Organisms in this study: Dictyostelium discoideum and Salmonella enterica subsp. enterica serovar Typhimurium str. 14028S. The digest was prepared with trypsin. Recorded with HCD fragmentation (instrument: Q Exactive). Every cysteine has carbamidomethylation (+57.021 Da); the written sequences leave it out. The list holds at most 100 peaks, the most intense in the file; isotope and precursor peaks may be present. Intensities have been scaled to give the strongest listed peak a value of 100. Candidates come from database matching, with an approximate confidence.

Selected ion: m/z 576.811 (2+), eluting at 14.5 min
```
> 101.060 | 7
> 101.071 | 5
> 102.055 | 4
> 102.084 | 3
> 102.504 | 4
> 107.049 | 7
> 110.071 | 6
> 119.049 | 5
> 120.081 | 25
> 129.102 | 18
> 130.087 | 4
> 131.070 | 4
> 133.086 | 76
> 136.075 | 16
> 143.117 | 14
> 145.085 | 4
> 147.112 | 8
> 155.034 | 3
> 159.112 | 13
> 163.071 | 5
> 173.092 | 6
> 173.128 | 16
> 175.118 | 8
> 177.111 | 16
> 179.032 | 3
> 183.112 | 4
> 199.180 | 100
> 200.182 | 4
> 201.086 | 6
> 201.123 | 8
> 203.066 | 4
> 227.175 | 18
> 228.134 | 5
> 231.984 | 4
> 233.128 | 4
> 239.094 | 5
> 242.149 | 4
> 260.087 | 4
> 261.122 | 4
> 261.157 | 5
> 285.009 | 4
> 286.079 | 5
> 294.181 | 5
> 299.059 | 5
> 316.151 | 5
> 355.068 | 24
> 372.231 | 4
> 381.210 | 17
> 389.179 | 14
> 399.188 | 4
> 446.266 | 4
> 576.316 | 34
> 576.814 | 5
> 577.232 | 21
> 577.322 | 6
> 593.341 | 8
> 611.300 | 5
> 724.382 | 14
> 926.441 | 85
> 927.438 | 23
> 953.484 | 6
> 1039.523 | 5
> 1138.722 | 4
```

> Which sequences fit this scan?
* LISDITESFK [secure, 99%]

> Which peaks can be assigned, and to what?
mz,ion
147.112,y1
294.181,y2
381.210,y3
611.300,y5
724.382,y6
926.441,y8
1039.523,y9
227.175,b2
129.102,y1-18
130.087,y1-17
199.180,a2
173.128,internal IS-28
183.112,internal IS-18
201.123,internal IS
203.066,internal SD
316.151,internal ISD
102.055,imm(E)
120.081,imm(F)
200.182,a2+i
927.438,y8+i

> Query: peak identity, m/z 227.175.
m/z 227.175: b2, the first 2 residues (LI), charge 1+.

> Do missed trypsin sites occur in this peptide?
No.